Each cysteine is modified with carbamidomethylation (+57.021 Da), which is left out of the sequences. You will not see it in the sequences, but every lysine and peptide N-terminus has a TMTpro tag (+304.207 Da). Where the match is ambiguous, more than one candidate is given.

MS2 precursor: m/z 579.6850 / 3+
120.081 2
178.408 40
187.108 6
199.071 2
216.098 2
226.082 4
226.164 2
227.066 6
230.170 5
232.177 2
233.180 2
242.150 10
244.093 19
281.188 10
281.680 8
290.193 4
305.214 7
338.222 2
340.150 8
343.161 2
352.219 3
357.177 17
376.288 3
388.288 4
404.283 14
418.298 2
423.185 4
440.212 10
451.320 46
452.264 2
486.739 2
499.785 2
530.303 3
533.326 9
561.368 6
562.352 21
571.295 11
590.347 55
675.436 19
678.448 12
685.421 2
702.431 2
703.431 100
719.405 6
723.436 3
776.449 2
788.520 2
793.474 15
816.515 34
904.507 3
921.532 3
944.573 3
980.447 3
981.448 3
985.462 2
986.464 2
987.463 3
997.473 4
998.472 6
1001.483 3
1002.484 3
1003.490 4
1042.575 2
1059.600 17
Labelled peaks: internal-QD-CO at 216.10, y1++ at 226.16, internal-LQ at 242.15, internal-QD at 244.09, y2-NH3++ at 281.68, y2++ at 290.19, cleaved tag at 305.21, internal-QDV at 343.16, internal-LQD at 357.18, a1 at 376.29, b1 at 404.28, y1 at 451.32, y5-H2O++ at 452.26, b2 at 533.33, y2-H2O at 561.37, a3 at 562.35, b3 at 590.35, a4 at 675.44, y3 at 678.45, b4-H2O at 685.42, b4 at 703.43, y4-NH3 at 776.45, a5 at 788.52, y4 at 793.47, b5 at 816.52, y5-NH3 at 904.51, y5 at 921.53, b6 at 944.57, b7-NH3 at 1042.58, b7 at 1059.60
Shortlist:
1) VEGILQDVQK (99%)
Modifications: only the fixed ones
Molecular formula: C65[13C]14H135N15[15N]4O23
Theoretical neutral mass: 1736.0329 Da
Mass error: +0.1 ppm
Cleavages seen: 9 of 9
Observed mass: 1736.033 Da

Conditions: The specimen is from Homo sapiens. Sample conditions: strain: HCT116; material: cell lysate; extract: soluble fraction after 48-58 °C heat gradient; multiplexed treatments: water control, O-acetyl-ADP-ribose, ADP-ribose, nicotinamide, NAD, AMP (1 mM each). Digestion was done with trypsin. Spectra were acquired by HCD fragmentation; the instrument was Orbitrap Fusion Lumos.